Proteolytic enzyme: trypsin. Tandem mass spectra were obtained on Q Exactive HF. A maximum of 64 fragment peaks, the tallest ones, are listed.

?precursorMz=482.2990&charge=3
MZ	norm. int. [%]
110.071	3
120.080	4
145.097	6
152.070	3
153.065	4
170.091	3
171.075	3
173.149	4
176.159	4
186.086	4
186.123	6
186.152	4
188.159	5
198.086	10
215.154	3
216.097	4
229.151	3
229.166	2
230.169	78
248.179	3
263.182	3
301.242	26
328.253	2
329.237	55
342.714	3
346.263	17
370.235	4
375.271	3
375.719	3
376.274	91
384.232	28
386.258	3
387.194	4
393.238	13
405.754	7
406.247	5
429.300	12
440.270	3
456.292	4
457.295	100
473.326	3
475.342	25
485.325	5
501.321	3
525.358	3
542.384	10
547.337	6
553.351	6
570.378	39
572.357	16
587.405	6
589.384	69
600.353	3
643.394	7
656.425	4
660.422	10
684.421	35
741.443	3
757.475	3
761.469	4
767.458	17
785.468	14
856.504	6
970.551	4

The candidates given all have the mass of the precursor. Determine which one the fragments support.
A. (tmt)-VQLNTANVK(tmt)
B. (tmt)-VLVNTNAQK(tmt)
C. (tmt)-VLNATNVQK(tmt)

A: (tmt)-VQLNTANVK(tmt).

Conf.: 99%
Ions assigned: 186.086 [int AN] | 198.086 [int NT-H2O] | 216.097 [int NT] | 230.169 [tag ion] | 301.242 [a_1] | 329.237 [b_1] | 376.274 [y_1] | 429.300 [a_2] | 440.270 [b_2-NH3] | 457.295 [b_2] | 475.342 [y_2] | 542.384 [a_3] | 553.351 [b_3-NH3] | 570.378 [b_3] | 572.357 [y_3-NH3] | 589.384 [y_3] | 643.394 [y_4-NH3] | 656.425 [a_4] | 660.422 [y_4] | 684.421 [b_4] | 757.475 [a_5] | 761.469 [y_5] | 767.458 [b_5-H2O] | 785.468 [b_5] | 856.504 [b_6] | 970.551 [b_7]